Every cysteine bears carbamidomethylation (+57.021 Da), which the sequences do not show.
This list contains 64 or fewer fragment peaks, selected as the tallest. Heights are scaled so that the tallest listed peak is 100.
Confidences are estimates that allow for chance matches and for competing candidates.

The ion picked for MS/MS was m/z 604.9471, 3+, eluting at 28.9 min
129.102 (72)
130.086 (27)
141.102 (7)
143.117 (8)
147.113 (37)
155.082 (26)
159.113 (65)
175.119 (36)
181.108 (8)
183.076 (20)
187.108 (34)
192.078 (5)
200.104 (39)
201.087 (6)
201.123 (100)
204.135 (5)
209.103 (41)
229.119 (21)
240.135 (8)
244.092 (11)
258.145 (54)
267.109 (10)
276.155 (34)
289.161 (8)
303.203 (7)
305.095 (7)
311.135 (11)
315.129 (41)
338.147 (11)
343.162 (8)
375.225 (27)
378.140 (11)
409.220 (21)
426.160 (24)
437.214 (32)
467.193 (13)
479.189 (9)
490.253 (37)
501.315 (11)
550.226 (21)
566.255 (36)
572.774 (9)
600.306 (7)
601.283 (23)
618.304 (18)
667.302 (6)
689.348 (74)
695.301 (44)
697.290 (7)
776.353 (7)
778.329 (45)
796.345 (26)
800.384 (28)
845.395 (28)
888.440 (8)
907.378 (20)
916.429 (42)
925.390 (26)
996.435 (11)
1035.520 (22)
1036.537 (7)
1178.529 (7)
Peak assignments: y1-H2O = 129.102 | y1-NH3 = 130.086 | y1 = 147.113 | int AH-CO = 181.108 | int EA-H2O = 183.076 | int AQ = 200.104 | int EA = 201.087 | a2 = 201.123 | int AH = 209.103 | b2 = 229.119 | int QD = 244.092 | y2-H2O = 258.145 | int HE = 267.109 | y2 = 276.155 | int AQD = 315.129 | int AHE = 338.147 | int QDV = 343.162 | y3 = 375.225 | a4 = 409.220 | b4 = 437.214 | y4 = 490.253 | b5 = 566.255 | y5-H2O = 600.306 | y5-NH3 = 601.283 | y5 = 618.304 | a6 = 667.302 | y6 = 689.348 | b6 = 695.301 | b7-H2O = 778.329 | b7 = 796.345 | y7-NH3 = 800.384 | y8 = 888.440 | b8-H2O = 907.378 | b8 = 925.390 | b9 = 996.435
Call: DIAHEETEAQAQDVEK
How sure: 0.99
Alternatives: n/a
Modified residues: none; Molecular formula: C74H117N21O32; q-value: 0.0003

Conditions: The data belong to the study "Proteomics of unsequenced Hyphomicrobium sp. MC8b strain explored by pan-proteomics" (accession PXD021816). Origin (species): Hyphomicrobium sp. MC8b. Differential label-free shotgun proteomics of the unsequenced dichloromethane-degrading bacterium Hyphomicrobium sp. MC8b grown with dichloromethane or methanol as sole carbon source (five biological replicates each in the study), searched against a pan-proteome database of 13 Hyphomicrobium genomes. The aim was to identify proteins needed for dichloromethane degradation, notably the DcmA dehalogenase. Conditions of this sample: strain: MC8b; material: cells; medium: mineral minimal medium; time: exponential phase; genome: PRJEB40967. Digested with trypsin. Recorded on Q Exactive HF.